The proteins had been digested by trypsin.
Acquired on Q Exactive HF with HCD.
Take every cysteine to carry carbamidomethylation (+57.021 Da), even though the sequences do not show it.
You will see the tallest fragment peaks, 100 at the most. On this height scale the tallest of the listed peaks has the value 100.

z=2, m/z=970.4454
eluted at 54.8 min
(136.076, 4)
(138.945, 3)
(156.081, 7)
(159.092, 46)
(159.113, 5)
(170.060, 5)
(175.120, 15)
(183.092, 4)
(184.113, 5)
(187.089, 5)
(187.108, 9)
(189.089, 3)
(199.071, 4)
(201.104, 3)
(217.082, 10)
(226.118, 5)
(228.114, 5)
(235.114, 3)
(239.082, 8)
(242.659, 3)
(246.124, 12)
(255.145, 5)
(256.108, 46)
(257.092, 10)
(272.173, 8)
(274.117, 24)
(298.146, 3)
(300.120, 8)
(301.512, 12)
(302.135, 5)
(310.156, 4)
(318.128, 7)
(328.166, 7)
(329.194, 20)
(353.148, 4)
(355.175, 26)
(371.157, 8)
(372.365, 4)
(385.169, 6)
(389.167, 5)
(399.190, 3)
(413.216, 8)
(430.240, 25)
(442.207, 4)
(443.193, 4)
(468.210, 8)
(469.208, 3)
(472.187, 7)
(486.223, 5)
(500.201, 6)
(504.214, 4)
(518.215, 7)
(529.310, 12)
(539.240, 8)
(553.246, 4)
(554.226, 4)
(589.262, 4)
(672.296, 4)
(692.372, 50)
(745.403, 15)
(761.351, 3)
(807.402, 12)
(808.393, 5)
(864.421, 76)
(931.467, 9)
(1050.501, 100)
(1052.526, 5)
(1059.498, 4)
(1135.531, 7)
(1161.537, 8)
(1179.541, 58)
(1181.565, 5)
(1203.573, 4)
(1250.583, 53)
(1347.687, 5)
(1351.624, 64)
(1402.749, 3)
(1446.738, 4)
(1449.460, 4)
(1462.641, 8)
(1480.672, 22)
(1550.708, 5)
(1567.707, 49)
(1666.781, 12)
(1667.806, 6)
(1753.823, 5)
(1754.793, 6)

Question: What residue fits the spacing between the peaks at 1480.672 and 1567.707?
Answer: Difference 87.035, in line with serine (S) (residue mass 87.032).

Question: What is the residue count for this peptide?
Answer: Number of residues: 17.

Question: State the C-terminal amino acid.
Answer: Arginine (R)

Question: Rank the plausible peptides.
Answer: WSVSETAEWGDYVTGPR (prob. 0.99)

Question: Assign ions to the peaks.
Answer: 136.076 immonium Y; 159.092 immonium W; 159.113 int SV-CO; 175.120 y(1); 187.108 int SV; 189.089 int SE-CO; 199.071 int SE-H2O; 217.082 int SE; 246.124 a(2); 255.145 y(2)-NH3; 256.108 b(2)-H2O; 272.173 y(2); 274.117 b(2); 300.120 int SET-H2O; 302.135 int ETA; 318.128 int SET; 329.194 y(3); 355.175 b(3)-H2O; 389.167 int SETA; 413.216 y(4)-NH3; 430.240 y(4); 442.207 b(4)-H2O; 529.310 y(5); 589.262 b(5); 672.296 b(6)-H2O; 692.372 y(6); 761.351 b(7); 807.402 y(7); 864.421 y(8); 1050.501 y(9); 1161.537 y(10)-H2O; 1179.541 y(10); 1250.583 y(11); 1351.624 y(12); 1480.672 y(13); 1567.707 y(14); 1666.781 y(15); 1753.823 y(16)
Probable co-eluting peptide: TLDDLPDHEVVLVCTGSQGEPMAALSR, charge 3, m/z 970.81; its peaks: 745.403 y(7); 931.467 y(9); 1135.531 b(10); 1203.573 y(12); 1347.687 b(12)